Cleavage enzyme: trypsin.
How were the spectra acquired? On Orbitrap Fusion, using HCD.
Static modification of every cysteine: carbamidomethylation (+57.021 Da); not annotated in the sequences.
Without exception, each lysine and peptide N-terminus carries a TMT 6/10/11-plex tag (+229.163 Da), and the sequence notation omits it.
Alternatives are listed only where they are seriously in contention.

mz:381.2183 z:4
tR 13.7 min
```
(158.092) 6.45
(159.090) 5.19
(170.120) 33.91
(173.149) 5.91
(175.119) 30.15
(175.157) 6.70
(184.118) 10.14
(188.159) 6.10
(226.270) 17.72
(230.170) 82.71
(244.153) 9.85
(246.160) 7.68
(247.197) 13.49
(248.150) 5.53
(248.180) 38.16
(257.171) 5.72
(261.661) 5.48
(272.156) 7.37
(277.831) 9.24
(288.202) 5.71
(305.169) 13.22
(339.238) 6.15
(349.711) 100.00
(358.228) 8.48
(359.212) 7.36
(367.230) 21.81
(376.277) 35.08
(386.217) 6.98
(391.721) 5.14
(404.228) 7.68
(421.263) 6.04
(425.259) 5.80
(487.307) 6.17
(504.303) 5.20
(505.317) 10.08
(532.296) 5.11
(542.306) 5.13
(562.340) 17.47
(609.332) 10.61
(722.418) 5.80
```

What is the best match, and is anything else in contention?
{"HQNIHTGEK": "99%"}

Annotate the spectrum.
230.170 → intact tag
376.277 → y1
367.230 → b1
562.340 → y3
305.169 → b3++
609.332 → b3
184.118 → b1++
505.317 → y2
487.307 → y2-H2O
339.238 → a1
722.418 → b4
248.150 → b2++
391.721 → y5-H2O++

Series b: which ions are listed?
b1, b2, b3 and b4.

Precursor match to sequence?
The deviation from the calculated m/z of 381.2189 is -1.6 ppm.

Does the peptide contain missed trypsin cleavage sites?
It has none.

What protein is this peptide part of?
Zinc finger protein 607 (ZNF607, Q96SK3), residues 411 to 419 (other genes whose proteins hold it: 5).